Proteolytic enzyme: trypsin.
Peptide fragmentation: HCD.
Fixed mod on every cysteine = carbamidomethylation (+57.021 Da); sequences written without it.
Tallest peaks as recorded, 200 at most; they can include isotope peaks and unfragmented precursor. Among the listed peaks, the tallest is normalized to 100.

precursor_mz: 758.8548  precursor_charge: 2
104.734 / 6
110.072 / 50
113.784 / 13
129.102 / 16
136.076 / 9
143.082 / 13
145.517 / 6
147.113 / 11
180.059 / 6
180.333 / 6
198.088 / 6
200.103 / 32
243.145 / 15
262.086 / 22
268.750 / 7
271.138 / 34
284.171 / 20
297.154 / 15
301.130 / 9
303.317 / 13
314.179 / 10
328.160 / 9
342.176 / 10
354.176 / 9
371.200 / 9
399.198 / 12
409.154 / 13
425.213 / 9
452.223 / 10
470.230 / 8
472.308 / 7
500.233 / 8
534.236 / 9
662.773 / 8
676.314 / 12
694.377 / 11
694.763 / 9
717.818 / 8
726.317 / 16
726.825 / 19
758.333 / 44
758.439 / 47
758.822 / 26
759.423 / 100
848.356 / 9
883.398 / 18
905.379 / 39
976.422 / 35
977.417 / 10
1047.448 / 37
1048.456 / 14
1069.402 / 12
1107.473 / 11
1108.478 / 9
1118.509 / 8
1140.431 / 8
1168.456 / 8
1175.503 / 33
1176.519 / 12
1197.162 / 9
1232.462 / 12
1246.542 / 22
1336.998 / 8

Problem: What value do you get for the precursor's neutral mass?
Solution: With 1.00728 as the proton mass, (m/z − 1.00728) × 2 = 1515.695 Da.

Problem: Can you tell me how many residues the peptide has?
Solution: Residues: 18.

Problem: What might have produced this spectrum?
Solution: AAGAAGAAAGGDAAEEEK
Match confidence: highly likely, 90%

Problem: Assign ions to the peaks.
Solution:
- 129.10: y1-H2O
- 143.08: b2
- 147.11: y1
- 200.10: b3
- 243.15: a4
- 271.14: b4
- 314.18: a5
- 342.18: b5
- 371.20: a6
- 399.20: b6
- 452.22: b7-H2O
- 470.23: b7
- 534.24: y4
- 676.31: y6
- 848.36: y8
- 905.38: y9
- 976.42: y10
- 977.42: y10 isotope
- 1047.45: y11
- 1048.46: y11 isotope
- 1118.51: y12
- 1175.50: y13
- 1246.54: y14

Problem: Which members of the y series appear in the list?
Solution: y1, y4, y6, y8, y9, y10, y11, y12, y13 and y14.

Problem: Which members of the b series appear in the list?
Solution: b2, b3, b4, b5, b6 and b7.